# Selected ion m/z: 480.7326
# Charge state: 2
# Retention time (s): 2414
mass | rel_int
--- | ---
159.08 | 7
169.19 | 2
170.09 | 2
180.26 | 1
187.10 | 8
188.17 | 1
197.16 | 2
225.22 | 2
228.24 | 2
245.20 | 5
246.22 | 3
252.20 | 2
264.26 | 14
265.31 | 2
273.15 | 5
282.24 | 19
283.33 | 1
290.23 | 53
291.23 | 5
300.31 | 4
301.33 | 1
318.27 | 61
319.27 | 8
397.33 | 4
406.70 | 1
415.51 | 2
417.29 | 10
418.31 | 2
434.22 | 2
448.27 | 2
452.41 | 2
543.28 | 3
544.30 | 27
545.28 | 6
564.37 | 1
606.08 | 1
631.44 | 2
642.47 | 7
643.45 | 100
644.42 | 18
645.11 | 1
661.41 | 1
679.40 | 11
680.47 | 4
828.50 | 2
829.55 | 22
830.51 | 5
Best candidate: MWVFDEK[Label:13C(6)] 0.99
Modified residues: a heavy SILAC label on K7
Molecular formula: C39[13C]6H63N9O12S
Calculated monoisotopic mass: 959.4518 Da
Error: -1.2 ppm
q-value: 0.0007
Species: Saccharomyces cerevisiae
Observed mass: 959.451 Da
Residues whose order the peaks leave open: E6-K7
Explained peaks:
mz,ion
282.24,y2 +EK[Label:13C(6)]
397.33,y3 +D
544.30,y4 +F
643.45,y5 +V
829.55,y6 +W
415.51,y6^2+
318.27,b2 +MW
417.29,b3 +V
564.37,b4 +F
679.40,b5 +D
264.26,y2-18
300.31,b2-18
290.23,a2
159.08,immonium W
418.31,b3 isotope
545.28,y4 isotope
644.42,y5 isotope
680.47,b5 isotope
830.51,y6 isotope

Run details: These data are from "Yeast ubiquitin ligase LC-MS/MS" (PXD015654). Sample species: Saccharomyces cerevisiae. Proteolysis was carried out with trypsin. Note that the data were acquired on LTQ Orbitrap Velos with CID fragmentation. Fragment tolerance: 0.5 m/z.